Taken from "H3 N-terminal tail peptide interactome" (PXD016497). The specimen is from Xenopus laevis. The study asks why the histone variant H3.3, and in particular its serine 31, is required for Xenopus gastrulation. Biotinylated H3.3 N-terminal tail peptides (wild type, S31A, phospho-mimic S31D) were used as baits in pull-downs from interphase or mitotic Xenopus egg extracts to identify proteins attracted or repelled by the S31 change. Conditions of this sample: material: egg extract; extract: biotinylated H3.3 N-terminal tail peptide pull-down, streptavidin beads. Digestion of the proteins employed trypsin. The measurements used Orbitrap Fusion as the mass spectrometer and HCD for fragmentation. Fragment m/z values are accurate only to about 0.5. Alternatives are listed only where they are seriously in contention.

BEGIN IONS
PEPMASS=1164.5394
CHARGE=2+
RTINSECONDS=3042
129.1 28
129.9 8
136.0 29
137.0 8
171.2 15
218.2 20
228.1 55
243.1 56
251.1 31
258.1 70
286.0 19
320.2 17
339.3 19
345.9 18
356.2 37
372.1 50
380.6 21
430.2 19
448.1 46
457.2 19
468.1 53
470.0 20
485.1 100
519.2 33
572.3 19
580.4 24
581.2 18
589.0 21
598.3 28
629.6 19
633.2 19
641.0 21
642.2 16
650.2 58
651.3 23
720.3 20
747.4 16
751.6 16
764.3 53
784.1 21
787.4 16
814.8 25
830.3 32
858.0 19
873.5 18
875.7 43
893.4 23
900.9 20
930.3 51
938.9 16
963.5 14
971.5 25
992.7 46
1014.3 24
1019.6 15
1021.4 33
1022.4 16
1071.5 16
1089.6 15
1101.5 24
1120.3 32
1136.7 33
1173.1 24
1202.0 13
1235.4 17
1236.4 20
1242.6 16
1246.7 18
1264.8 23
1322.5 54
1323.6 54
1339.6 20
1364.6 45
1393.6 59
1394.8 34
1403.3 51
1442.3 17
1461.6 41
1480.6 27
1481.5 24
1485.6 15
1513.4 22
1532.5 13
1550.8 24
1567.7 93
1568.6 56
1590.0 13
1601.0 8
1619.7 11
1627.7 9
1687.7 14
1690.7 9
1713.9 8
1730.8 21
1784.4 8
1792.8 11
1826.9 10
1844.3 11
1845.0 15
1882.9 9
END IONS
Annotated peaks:
- 218.2: y2
- 448.1: y4
- 519.2: y5
- 650.2: y6
- 764.3: y7
- 893.4: y8
- 1021.4: y9
- 1120.3: y10
- 1235.4: y11
- 1322.5: y12
- 1393.6: y13
- 1480.6: y14
- 1567.7: y15
- 1730.8: y16
- 228.1: b2
- 356.2: b3
- 485.1: b4
- 598.3: b5
- 129.1: y1-H2O
- 430.2: y4-H2O
- 633.2: y6-NH3
- 747.4: y7-NH3
- 1713.9: y16-NH3
- 339.3: b3-NH3
- 468.1: b4-NH3
- 580.4: b5-H2O
- 830.3: b7-H2O
- 1792.8: b16-NH3
- 457.2: a4
- 136.0: immonium Y
- 651.3: y6 isotope
- 1022.4: y9 isotope
- 1323.6: y12 isotope
- 1394.8: y13 isotope
- 1481.5: y14 isotope
- 1568.6: y15 isotope
Top candidate: INQELYSSASDVQENMATEAK
Confidence in the match: 99%
Formula: C96H154N26O39S; Mass error: +2.4 ppm; Explained intensity: 48%; Bond coverage: 17 of 20; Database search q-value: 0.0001